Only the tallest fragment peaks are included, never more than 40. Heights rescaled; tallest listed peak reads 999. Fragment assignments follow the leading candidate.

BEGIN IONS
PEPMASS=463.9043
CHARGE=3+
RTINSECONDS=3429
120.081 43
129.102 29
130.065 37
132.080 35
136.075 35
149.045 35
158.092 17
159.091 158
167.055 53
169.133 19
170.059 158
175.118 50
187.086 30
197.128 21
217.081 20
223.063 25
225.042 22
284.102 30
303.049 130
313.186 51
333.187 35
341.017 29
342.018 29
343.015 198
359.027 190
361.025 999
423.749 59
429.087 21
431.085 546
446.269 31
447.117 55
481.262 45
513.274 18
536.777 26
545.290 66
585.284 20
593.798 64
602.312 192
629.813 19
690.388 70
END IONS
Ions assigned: y1 175.118; y3 333.187; y4 446.269; y6 690.388; y7^2 423.749; y8^2 481.262; y9^2 545.290; y10^2 602.312; y1-17 158.092; y9-17^2 536.777; y10-17^2 593.798; b2-17 284.102; immonium F 120.081; immonium W 159.091
Proposed peptide: WNQDRPFLTGR
Confidence: very strong
Other contenders: none found
Theoretical neutral mass: 1388.6949 Da
Backbone bonds with an ion: 8 of 10
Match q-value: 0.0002
Order not fixed by the main ion series: P6-F7, T9-G10

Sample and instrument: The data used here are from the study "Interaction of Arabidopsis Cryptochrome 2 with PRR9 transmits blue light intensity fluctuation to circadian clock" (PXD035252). The sample material stems from Arabidopsis thaliana. Sample conditions: genotype: PRR9:PRR9-GFP transgenic; material: seedlings; treatment: blue light 40 µmol m-2 s-1; time: 5 h blue light from ZT0 (ZT5); medium: MS medium with 3% sucrose; extract: GFP-Trap immunoprecipitation of PRR9-GFP, on-bead trypsin digest. Proteins were digested with trypsin. Instrument: Orbitrap Fusion Lumos (fragmentation by HCD).